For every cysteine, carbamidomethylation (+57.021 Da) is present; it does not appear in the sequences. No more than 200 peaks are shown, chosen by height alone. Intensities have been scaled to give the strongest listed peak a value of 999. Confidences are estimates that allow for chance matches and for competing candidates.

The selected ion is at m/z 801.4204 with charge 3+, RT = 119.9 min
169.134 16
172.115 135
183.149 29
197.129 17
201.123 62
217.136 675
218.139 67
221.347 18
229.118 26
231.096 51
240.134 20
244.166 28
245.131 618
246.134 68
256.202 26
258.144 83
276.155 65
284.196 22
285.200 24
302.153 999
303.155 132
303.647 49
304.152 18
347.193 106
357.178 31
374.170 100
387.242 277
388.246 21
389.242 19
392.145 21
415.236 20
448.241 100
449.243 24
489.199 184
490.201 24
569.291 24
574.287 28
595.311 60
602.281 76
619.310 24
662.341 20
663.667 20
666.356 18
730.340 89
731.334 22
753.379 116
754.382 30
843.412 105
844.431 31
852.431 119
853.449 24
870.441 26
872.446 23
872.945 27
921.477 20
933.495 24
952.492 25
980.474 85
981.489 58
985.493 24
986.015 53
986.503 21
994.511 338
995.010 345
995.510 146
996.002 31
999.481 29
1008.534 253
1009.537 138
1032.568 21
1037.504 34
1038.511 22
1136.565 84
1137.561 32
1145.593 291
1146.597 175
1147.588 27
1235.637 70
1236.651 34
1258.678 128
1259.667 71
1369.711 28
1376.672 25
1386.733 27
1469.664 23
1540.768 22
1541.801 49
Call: MLGIPFEDLQLHGVVSAFTAEK
Posterior probability: 0.99
Modifications: none | Mass error: +1.7 ppm | Explained intensity: 79% | Bond coverage: 15 of 21 | Protein: Putative competence-damage inducible protein (cinA, Q8DRX2)
Peak identities: 201.123 is int. DL-CO; 217.136 is a2; 218.139 is a2 M+1; 229.118 is int. DL; 245.131 is b2; 246.134 is b2 M+1; 258.144 is y2-H2O; 276.155 is y2; 284.196 is int. LGI; 302.153 is b3; 303.155 is b3 M+1; 347.193 is y3; 357.178 is int. DLQ; 374.170 is int. PFE; 387.242 is a4; 388.246 is a4 M+1; 392.145 is int. FED; 415.236 is b4; 448.241 is y4; 449.243 is y4 M+1; 489.199 is int. PFED; 490.201 is int. PFED M+1; 595.311 is y5; 602.281 is int. PFEDL; 666.356 is y6; 730.340 is int. PFEDLQ; 753.379 is y7; 754.382 is y7 M+1; 852.431 is y8; 872.446 is y16^2; 872.945 is y16^2 M+1; 933.495 is y9-H2O; 985.493 is y18-H2O^2; 994.511 is y18^2; 995.010 is y18^2 M+1; 995.510 is y18^2 M+2; 1008.534 is y10; 1009.537 is y10 M+1; 1145.593 is y11; 1146.597 is y11 M+1; 1258.678 is y12; 1369.711 is y13-NH3; 1386.733 is y13

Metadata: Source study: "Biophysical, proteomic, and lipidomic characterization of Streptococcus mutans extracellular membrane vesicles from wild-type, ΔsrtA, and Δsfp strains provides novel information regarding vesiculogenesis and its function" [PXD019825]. The sample was taken from Streptococcus mutans serotype C. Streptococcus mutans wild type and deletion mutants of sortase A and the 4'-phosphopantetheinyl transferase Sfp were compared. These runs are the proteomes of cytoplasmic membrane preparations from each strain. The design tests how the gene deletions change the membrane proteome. Conditions of this sample: material: cytoplasmic membrane; medium: Terleckyj defined medium; genotype: sfp deletion. The digestion used trypsin. Analysis was carried out on Q Exactive HF.